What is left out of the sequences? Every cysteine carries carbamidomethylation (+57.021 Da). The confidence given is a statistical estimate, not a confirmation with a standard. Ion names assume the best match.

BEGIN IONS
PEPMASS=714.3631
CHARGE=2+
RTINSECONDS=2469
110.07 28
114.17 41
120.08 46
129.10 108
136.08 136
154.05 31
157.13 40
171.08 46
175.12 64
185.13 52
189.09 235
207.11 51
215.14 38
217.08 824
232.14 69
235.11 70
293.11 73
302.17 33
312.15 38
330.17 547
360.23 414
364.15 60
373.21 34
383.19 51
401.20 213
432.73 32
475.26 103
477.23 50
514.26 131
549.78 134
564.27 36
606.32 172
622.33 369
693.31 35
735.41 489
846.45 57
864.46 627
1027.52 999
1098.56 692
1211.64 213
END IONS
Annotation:
- 175.12: y1
- 232.14: y2
- 360.23: y3
- 475.26: y4
- 622.33: y5
- 735.41: y6
- 864.46: y7
- 432.73: y7++
- 1027.52: y8
- 514.26: y8++
- 1098.56: y9
- 549.78: y9++
- 1211.64: y10
- 606.32: y10++
- 217.08: b2
- 330.17: b3
- 401.20: b4
- 564.27: b5
- 693.31: b6
- 846.45: y7-H2O
- 312.15: b3-H2O
- 383.19: b4-H2O
- 189.09: a2
- 302.17: a3
- 373.21: a4
- 157.13: LA-CO internal
- 185.13: LA internal
- 207.11: AY-CO internal
- 235.11: AY internal
- 293.11: YE internal
- 364.15: AYE internal
- 477.23: ELAY internal
- 120.08: imm(F)
- 136.08: imm(Y)
Peptide: SELAYEIFDKGR (firm)
Molecular formula: C64H98N16O21; Share of listed intensity explained: 96%; Bond coverage: 10 of 11; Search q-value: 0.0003; From protein: Myomesin-2 (MYOM2, P54296); Protein positions: 1020-1031; Taxon: Homo sapiens; Stretches of unproven order: S1-E2

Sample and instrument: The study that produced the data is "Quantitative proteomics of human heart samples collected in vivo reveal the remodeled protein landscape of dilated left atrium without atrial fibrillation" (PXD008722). The sample analysed here came from Homo sapiens. Deep label-free proteomics of cardiac biopsies taken during mitral valve surgery from patients with mitral valve regurgitation and dilated left atrium but no atrial fibrillation, comparing right atrium, left atrium and left ventricle. These runs cover only right atrial biopsies from three individuals, each pre-fractionated into 12 high-pH fractions. Conditions of this sample: material: right atrium biopsy; clinical group: mitral valve regurgitation; fraction: 10. Protease used: trypsin. Mass spectrometer: Q Exactive. Fragmentation method: HCD.